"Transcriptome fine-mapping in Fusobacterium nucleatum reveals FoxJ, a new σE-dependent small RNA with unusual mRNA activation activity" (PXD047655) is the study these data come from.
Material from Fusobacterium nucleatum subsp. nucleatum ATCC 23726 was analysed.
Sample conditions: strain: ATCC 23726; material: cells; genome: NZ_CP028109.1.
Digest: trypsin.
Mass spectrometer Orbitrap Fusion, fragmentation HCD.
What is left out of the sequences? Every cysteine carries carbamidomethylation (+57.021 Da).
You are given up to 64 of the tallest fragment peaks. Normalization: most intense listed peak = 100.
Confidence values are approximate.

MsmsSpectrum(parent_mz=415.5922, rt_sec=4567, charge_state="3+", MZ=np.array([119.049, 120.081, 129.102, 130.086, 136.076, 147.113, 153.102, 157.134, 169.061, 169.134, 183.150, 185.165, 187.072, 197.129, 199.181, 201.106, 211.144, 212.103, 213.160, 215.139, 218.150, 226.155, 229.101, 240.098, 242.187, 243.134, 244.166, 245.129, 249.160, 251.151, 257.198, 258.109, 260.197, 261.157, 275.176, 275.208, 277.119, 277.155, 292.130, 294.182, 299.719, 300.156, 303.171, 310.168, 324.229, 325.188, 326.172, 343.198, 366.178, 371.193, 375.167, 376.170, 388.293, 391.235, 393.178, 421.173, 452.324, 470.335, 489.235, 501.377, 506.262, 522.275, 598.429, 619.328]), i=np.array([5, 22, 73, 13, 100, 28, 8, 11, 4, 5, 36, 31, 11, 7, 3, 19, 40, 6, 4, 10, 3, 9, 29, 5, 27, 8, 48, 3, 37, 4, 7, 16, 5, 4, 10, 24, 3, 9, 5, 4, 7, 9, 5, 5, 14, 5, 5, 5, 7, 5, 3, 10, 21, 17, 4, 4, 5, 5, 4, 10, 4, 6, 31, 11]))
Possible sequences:
#1 YLEGAIPILKK: 0.99
Modifications: none; Chemical formula: C60H101N13O15; Theoretical neutral mass: 1243.7540 Da; Intensity explained: 46%; Protein match: Polysaccharide chain length determinant N-terminal domain-containing protein (HMPREF0397_1961, D5RFH6); Location: 203-213; Organism: Fusobacterium nucleatum; Order taken from the database: Y1-L2, E3-I6
Marked peaks: y1-H2O at 129.102, y1-NH3 at 130.086, imm. Y at 136.076, y1 at 147.113, internal EGA-H2O at 240.098, a2 at 249.160, y2-H2O at 257.198, internal EGA at 258.109, y2 at 275.208, b2 at 277.155, y5++ at 299.719, internal LEG at 300.156, internal IPI at 324.229, internal LEGA at 371.193, y3 at 388.293, internal PILK at 452.324, y4 at 501.377, y5 at 598.429